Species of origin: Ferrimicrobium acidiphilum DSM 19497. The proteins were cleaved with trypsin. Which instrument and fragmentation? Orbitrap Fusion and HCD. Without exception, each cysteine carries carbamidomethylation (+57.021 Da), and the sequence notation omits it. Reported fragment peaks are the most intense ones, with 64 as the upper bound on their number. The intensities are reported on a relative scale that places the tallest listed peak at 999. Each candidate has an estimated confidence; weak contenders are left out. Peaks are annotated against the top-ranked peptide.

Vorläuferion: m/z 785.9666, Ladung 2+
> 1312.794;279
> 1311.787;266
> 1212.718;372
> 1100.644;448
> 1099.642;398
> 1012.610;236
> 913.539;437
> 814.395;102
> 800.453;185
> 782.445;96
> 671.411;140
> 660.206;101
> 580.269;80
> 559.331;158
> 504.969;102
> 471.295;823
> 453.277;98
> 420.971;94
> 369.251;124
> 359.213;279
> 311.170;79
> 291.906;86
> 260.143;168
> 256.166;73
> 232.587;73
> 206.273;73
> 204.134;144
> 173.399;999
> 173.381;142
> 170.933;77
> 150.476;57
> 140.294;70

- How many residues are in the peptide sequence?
  Residues: 15.

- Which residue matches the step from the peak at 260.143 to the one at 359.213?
  Difference 99.070, in line with valine (V) (residue mass 99.068).

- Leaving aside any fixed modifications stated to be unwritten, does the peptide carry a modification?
  No modification to report.

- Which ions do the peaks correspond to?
  y2 +GK at 204.13, y5 +PGI at 471.30, y7 +SL at 671.41, y8 +E at 800.45, y9 +L at 913.54, y10 +V at 1012.61, y11 +S at 1099.64, y12 +L at 1212.72, y13 +V at 1311.79, b2 +MK at 260.14, b3 +V at 359.21, b5 +LS at 559.33, b10 at 1100.64, y8-H2O at 782.45, y13 isotope at 1312.79

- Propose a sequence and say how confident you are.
  MKVLSVLESLPGIGK
Certainty: almost certain

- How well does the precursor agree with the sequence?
  Compared with the calculated m/z (785.9655), the error amounts to +1.4 ppm.

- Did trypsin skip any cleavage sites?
  Yes: after K2 (1 in all).

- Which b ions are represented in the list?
  b2, b3, b5 and b10.